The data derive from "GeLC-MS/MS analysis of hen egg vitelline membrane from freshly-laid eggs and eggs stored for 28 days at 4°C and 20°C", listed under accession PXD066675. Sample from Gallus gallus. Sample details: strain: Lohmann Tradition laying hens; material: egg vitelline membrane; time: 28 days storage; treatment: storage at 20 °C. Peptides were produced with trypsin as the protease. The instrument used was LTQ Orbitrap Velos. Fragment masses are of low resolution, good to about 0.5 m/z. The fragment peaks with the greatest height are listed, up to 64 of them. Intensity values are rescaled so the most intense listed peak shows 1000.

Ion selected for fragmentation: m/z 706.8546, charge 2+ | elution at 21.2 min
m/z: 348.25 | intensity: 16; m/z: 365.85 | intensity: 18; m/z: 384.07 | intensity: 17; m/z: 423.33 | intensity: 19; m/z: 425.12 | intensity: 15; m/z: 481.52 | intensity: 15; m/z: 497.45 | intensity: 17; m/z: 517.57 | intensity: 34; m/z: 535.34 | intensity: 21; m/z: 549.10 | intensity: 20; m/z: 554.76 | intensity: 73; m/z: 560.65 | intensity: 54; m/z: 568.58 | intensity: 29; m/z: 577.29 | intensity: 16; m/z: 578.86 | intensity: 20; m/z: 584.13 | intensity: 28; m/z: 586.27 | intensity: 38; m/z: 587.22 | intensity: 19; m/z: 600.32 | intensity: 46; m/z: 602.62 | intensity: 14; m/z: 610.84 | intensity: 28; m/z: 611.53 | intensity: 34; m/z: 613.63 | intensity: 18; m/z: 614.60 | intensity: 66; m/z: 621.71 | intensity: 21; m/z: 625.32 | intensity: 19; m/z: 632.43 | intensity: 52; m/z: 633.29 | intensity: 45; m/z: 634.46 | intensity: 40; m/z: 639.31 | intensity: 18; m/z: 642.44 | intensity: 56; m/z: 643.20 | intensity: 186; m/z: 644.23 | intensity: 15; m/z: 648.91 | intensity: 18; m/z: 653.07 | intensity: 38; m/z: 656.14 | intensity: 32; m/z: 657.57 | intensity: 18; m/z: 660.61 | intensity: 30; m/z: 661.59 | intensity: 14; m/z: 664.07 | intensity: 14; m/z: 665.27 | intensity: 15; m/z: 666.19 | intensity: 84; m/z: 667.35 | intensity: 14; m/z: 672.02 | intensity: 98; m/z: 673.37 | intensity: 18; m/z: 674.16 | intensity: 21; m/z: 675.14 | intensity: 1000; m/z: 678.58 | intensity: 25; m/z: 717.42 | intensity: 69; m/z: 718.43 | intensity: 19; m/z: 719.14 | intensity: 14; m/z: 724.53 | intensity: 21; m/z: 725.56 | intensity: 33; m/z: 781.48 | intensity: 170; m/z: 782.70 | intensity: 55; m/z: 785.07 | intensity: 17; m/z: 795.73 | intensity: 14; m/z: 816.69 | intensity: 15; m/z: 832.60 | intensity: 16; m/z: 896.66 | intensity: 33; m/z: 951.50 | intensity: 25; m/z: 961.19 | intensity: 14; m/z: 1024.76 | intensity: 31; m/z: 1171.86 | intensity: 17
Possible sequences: {"KLM[Oxidation]KDGPFGTM[Oxidation]R": "secure, 99%"}
Elemental formula: C60H101N17O18S2
Precursor error: -0.4 ppm
Intensity explained: 19%
Bond coverage: 5 of 11
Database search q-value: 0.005
Measured neutral mass: 1411.695 Da
Order not shown by the fragments: L2-M3, P7-R12
Ions assigned: 643.20 y11++, 781.48 y7+, 614.60 b5-H2O+, 632.43 b5+, 517.57 b4+, 896.66 y8+, 1024.76 y9+, 724.53 y6+